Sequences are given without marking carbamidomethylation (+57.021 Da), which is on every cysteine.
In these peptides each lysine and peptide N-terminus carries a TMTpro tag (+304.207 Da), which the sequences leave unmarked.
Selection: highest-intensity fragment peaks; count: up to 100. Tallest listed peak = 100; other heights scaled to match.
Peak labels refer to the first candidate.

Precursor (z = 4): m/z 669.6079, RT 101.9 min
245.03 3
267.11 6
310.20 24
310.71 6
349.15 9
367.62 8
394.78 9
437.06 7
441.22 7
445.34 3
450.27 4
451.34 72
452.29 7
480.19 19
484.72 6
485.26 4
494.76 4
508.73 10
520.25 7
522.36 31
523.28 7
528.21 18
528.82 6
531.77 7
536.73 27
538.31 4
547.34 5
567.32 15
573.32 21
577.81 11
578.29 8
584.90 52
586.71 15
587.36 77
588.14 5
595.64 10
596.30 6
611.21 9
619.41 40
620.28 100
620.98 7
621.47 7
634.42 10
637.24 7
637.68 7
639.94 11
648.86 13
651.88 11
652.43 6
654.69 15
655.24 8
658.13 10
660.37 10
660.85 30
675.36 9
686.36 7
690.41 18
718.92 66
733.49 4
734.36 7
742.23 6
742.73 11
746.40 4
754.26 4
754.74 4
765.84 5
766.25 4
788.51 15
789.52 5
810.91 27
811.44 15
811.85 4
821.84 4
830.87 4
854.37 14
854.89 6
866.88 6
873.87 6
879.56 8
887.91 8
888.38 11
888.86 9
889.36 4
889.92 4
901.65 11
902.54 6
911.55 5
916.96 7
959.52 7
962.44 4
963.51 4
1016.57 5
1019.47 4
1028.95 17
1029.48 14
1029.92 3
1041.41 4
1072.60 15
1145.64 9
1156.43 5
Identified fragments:
y1 +K: 451.34
y2 +A: 522.36
y3 +P: 619.41
y3++: 310.20
y4 +D: 734.36
y8++: 584.90
y9++ +Q: 648.86
y13++: 888.38
b2 +LE: 547.34
b3 +Q: 675.36
b4 +L: 788.51
b5 +L: 901.65
b6 +D: 1016.57
b7 +E: 1145.64
b9++ +YA: 690.41
b11++ +QI: 810.91
b12++ +S: 854.37
b15++ +SM[+15.9949]D: 1028.95
y1 isotope: 452.29
y2 isotope: 523.28
b4 isotope: 789.52
b5 isotope: 902.54
Best match: LEQLLDEYAQISSM[+15.9949]DPAK (99%)
Chemical formula: C105[13C]14H193N23[15N]4O39S | Theoretical neutral mass: 2674.4021 Da | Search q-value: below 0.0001 | Taxon: Streptomyces formicae | Neutral mass: 2674.402 Da

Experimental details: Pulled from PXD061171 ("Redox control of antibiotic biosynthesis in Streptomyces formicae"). The sample analysed here came from Streptomyces formicae. Protein cleavage by trypsin. Instrument = Orbitrap Eclipse; fragmentation = CID. MS2 resolution: low (0.5 m/z tolerance).